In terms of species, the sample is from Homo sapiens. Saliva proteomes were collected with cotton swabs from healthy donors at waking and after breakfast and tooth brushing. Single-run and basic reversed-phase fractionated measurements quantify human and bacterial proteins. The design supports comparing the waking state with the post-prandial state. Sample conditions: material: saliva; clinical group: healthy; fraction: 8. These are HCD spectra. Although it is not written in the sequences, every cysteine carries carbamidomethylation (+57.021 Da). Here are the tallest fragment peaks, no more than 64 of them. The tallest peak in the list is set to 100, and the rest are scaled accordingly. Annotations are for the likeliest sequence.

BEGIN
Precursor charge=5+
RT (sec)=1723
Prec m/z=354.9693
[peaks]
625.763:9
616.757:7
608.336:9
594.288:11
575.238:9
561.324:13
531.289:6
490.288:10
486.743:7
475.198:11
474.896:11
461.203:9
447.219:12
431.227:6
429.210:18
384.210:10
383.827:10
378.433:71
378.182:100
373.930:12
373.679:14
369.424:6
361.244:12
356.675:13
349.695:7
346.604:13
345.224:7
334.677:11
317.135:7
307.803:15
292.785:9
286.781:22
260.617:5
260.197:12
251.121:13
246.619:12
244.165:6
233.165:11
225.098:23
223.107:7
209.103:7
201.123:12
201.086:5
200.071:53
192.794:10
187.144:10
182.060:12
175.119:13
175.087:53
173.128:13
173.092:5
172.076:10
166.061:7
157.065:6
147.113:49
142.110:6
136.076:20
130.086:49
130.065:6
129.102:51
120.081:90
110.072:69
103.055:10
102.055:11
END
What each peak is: 120.081 -> immonium F, 110.072 -> immonium H, 129.102 -> y1-H2O+, 147.113 -> y1+, 130.086 -> y1-NH3+, 136.076 -> immonium Y, 429.210 -> y11+++, 561.324 -> y5+, 260.197 -> y2+, 361.244 -> y3+, 474.896 -> y12+++, 102.055 -> immonium E, 490.288 -> y4+, 349.695 -> y6++, 486.743 -> y8-H2O++, 431.227 -> y7++
Ranked matches:
1. NFSHGTHEYHAETIK (prob. 0.99)
Monoisotopic mass: 1769.8121 Da
Mass error: -1.1 ppm
Intensity explained: 38%
Bond coverage: 9 of 14
Source protein: Pyruvate kinase PKM (PKM, P14618)
Organism: Homo sapiens
Stretches of unproven order: N1-S3, G5-E8